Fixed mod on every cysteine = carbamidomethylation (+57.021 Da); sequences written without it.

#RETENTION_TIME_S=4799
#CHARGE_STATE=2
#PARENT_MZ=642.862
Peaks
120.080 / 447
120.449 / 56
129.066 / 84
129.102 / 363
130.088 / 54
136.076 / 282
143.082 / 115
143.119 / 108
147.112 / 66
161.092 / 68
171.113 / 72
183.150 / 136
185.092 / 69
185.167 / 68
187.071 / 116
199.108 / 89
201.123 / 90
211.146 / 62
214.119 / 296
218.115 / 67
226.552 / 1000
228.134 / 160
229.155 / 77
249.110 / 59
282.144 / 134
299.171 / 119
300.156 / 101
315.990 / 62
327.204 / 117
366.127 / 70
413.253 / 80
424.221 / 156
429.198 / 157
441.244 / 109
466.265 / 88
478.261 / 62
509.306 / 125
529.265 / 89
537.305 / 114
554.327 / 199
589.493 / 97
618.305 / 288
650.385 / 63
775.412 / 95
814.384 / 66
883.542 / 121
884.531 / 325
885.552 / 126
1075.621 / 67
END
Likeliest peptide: AAALNIIPTTTGAA (0.99)
PTMs: none; Elemental formula: C56H97N15O19; Calculated monoisotopic mass: 1283.7085 Da; Share of listed intensity explained: 30%; Precursor neutral mass: 1283.709 Da; Termini: one end was not made by the enzyme; Stretches of unproven order: P8-T11
Peak identities:
b2: 143.08
y2: 161.09
b3: 214.12
y3: 218.12
internal PTT-18: 282.14
internal ALN: 299.17
internal PTT: 300.16
b4: 327.20
a5: 413.25
b5-17: 424.22
b5: 441.24
internal PTTTGA: 529.27
b6-17: 537.31
b6: 554.33
y7: 618.31
b7-17: 650.39

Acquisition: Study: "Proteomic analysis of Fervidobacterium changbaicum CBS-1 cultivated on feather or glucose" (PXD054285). The sample was prepared from Fervidobacterium changbaicum. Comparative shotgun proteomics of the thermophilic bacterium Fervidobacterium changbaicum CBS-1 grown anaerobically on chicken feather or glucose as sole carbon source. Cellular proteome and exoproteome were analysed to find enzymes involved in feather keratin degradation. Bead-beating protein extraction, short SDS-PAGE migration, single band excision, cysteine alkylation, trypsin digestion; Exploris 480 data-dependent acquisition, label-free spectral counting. Cleavage enzyme: trypsin. Data acquired on Orbitrap Exploris 480.